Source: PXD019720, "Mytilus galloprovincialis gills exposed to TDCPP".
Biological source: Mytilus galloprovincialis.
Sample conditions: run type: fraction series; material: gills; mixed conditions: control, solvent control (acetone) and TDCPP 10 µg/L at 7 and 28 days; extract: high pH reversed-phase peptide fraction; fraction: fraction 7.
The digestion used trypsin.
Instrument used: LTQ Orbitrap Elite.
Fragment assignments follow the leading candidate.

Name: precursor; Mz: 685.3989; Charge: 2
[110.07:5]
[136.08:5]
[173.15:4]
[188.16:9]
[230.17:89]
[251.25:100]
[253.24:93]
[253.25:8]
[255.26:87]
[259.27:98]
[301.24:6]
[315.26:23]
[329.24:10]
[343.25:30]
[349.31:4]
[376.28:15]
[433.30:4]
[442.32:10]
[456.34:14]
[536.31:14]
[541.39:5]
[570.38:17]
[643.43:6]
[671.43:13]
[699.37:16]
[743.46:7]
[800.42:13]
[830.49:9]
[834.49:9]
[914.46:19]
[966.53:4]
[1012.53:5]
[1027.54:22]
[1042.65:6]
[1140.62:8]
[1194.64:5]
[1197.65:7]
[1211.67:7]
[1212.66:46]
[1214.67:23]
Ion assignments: Imm-Y at 136.08 | cleaved tag at 230.17 | a1 at 315.26 | b1 at 343.25 | y1 at 376.28 | b2 at 456.34 | y2 at 536.31 | b3 at 570.38 | a4 at 643.43 | b4 at 671.43 | y3 at 699.37 | y4 at 800.42 | b5 at 834.49 | y5 at 914.46 | y6 at 1027.54
Best candidate: [+229.1629]-LLNTYC[+57.0215]K[+229.1629]
ID confidence: confident, 99%
Molecular formula: C56[13C]8H106N12[15N]2O16S
Calculated monoisotopic mass: 1368.7841 Da
Matched intensity: 35%
Protein match: Dynein heavy chain, axonemal (MGAL_10B085544, A0A8B6FT09)
Protein's organism: Mytilus galloprovincialis
Apparently also in the isolation window: [+229.1629]-VLVSGPGVGK[+229.1629], charge 2, m/z 685.94; its peaks: y2 at 433.30 | b2 at 442.32 | b3 at 541.39 | y6 at 743.46 | y7 at 830.49 | y9 at 1042.65